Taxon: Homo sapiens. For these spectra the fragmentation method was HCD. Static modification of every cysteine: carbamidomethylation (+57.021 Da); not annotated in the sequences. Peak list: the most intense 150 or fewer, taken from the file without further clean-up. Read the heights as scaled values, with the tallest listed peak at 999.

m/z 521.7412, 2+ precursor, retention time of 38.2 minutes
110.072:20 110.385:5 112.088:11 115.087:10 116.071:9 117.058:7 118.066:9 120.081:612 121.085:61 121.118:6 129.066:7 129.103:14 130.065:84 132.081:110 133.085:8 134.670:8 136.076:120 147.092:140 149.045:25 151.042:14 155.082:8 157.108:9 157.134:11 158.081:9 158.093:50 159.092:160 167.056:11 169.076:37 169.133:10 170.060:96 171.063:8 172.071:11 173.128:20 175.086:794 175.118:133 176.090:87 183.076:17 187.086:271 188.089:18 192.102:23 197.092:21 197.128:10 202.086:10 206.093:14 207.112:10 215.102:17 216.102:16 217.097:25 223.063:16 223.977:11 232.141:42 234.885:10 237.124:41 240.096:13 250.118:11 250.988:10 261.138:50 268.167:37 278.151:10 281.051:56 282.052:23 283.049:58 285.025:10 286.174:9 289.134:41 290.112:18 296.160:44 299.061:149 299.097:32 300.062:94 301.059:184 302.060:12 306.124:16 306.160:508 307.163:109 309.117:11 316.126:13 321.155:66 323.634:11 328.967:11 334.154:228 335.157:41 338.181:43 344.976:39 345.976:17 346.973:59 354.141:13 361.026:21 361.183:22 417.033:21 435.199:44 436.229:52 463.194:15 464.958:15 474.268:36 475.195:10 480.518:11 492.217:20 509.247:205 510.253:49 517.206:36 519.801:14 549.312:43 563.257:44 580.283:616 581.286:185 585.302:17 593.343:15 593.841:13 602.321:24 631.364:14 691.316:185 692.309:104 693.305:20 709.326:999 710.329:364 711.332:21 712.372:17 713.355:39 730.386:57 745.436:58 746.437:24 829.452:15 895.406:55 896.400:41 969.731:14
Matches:
1. FWEAGNYR | 0.99
Modifications: none
Backbone bonds with an ion: 6 of 7
Source protein: Protein kinase C and casein kinase substrate in neurons protein 3 (PACSIN3, Q9UKS6)
Location: 16-23
Taxon: Homo sapiens
Neutral mass: 1041.468 Da
Order taken from the database: G5-N6
Explained peaks: 175.118 y(1)+, 338.181 y(2)+, 509.247 y(4)+, 580.283 y(5)+, 709.326 y(6)+, 895.406 y(7)+, 334.154 b(2)+, 463.194 b(3)+, 157.108 y(1)-H2O+, 158.093 y(1)-NH3+, 321.155 y(2)-NH3+, 492.217 y(4)-NH3+, 563.257 y(5)-NH3+, 691.316 y(6)-H2O+, 306.160 a(2)+, 435.199 a(3)+, 129.066 int AG, 172.071 int GN, 112.088 immonium R-NH3, 120.081 immonium F, 136.076 immonium Y, 159.092 immonium W, 121.085 immonium F M+1, 307.163 a(2)+ M+1, 335.157 b(2)+ M+1, 510.253 y(4)+ M+1, 581.286 y(5)+ M+1, 710.329 y(6)+ M+1, 711.332 y(6)+ M+2